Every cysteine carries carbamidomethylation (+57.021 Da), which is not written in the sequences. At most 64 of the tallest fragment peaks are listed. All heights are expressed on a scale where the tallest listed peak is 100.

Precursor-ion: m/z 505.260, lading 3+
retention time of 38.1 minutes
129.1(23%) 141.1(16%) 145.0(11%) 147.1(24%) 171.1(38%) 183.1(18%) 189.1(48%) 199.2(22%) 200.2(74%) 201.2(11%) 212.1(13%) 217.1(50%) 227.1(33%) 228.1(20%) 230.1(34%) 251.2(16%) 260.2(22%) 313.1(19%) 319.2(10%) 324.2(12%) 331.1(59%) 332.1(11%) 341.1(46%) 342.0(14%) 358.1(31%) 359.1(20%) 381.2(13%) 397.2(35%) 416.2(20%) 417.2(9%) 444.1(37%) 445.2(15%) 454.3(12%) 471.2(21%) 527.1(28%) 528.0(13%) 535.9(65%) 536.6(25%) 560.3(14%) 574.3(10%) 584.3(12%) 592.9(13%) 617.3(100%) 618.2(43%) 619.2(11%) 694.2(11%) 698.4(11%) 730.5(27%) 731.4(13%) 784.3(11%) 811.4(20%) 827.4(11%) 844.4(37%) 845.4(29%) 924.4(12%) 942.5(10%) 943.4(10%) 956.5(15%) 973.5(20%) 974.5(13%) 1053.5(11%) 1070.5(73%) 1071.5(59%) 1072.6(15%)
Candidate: TDNLPENLGYHLK, 99%
PTMs: none
Formula: C67H104N18O22
Calculated monoisotopic mass: 1512.7573 Da
Share of listed intensity explained: 54%
Bonds covered: 11 of 12
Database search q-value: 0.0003
Source protein: AMP deaminase 1 (AMPD1, P23109)
Protein positions: 197-209
Organism: Homo sapiens
Observed mass: 1512.758 Da
Order taken from the database: T1-D2
Peak identities: 147.1 [y1]; 260.2 [y2]; 397.2 [y3]; 560.3 [y4]; 617.3 [y5]; 730.5 [y6]; 844.4 [y7]; 973.5 [y8]; 1070.5 [y9]; 535.9 [y9²⁺]; 217.1 [b2]; 331.1 [b3]; 444.1 [b4]; 784.3 [b7]; 129.1 [y1-H2O]; 827.4 [y7-NH3]; 956.5 [y8-NH3]; 1053.5 [y9-NH3]; 313.1 [b3-H2O]; 189.1 [a2]; 199.2 [y3²⁺ or b2-H2O]; 445.2 [b4+i]; 618.2 [y5+i]; 731.4 [y6+i]; 974.5 [y8+i]; 1071.5 [y9+i]

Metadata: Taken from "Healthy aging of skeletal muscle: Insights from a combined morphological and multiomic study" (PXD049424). The sample was sourced from Homo sapiens. Recorded for this sample: material: skeletal muscle biopsy; clinical group: healthy (no neuromuscular disorder); extract: whole tissue protein lysate, tryptic digest. The enzyme used for digestion was trypsin. Spectra were acquired by HCD fragmentation; the instrument was Orbitrap Fusion Lumos. Fragment masses are of low resolution, good to about 0.5 m/z.